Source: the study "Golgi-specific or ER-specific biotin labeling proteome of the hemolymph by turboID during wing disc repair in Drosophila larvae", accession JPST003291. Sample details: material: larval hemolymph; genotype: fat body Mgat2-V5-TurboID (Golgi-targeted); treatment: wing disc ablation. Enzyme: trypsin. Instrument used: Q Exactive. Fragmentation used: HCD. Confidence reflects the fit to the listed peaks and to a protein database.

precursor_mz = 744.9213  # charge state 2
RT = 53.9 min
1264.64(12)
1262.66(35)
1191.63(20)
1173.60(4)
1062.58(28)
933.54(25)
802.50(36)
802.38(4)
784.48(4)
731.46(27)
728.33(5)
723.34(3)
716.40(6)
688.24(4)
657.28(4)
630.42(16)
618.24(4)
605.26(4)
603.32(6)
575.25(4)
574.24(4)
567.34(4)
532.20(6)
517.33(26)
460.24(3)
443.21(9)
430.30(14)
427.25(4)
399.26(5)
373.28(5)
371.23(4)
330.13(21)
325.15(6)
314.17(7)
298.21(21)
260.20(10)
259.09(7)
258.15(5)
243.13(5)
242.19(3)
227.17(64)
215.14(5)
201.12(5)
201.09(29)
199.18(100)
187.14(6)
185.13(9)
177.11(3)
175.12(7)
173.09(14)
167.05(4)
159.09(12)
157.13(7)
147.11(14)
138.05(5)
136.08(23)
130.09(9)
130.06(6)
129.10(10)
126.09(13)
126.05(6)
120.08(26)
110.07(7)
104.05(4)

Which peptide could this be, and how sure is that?
LLAEEMATLSGLLK
Est. probability: 99%
Competing matches: none close

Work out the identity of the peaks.
104.05  immonium M
129.10  y1-18
130.09  y1-17
147.11  y1
157.13  internal-LA-28
173.09  internal-AT
185.13  internal-LA
187.14  internal-TL-28
199.18  a2
201.09  internal-AE
201.12  internal-LS
215.14  internal-TL
227.17  b2
242.19  y2-18
258.15  internal-LSG
259.09  internal-EE
260.20  y2
298.21  b3
314.17  internal-LAE
330.13  internal-AEE
371.23  internal-LSGL
373.28  y3
399.26  a4
427.25  b4
430.30  y4
443.21  internal-LAEE
517.33  y5
630.42  y6
731.46  y7
784.48  y8-18
802.50  y8
933.54  y9
1062.58  y10
1173.60  y11-18
1191.63  y11
1262.66  y12

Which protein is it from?
LD34147p (Dmel\CG5080, Q7K3E2), residues 382 to 395.